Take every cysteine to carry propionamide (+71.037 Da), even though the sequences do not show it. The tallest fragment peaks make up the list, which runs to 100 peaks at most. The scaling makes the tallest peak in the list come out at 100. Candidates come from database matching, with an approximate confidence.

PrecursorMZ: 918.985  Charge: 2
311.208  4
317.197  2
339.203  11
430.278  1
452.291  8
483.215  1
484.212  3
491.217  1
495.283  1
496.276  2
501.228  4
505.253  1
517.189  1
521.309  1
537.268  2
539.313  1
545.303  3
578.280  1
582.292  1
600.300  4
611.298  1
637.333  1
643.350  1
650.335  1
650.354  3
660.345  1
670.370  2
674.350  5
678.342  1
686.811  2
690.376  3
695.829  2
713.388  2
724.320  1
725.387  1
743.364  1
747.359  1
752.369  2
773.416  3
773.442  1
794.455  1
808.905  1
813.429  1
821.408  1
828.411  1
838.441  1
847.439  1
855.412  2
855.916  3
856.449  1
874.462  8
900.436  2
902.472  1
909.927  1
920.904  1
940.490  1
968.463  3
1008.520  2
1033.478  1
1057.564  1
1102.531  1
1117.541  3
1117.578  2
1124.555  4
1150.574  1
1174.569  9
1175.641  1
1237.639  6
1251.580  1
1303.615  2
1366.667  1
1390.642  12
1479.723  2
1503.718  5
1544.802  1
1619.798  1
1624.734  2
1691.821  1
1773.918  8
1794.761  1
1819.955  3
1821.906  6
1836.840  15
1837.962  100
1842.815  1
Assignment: SNDLAVLDASNQISVYK [90%]
Monoisotopic mass: 1835.9265 Da
Share of listed intensity explained: 9%
Backbone bonds with an ion: 5 of 16
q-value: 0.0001
From protein: Elongator complex protein 1 (ELP1, O95163)
Location: 436-452
Protein's organism: Homo sapiens
Observed mass: 1835.955 Da
Stretches of unproven order: S1-A5, A9-I13, S14-K17
Ions assigned:
496.276 y4
1124.555 y10
1237.639 y11
501.228 b5
600.300 b6
713.388 b7
828.411 b8
660.345 y12-17(2+)
483.215 b5-18
582.292 b6-18
968.463 b10-18

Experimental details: Species sampled: Homo sapiens. Conditions of this sample: material: cerebral cortex; clinical group: chronic traumatic encephalopathy; extract: sarkosyl-insoluble fraction. The digestion used trypsin. Instrument used: timsTOF Pro.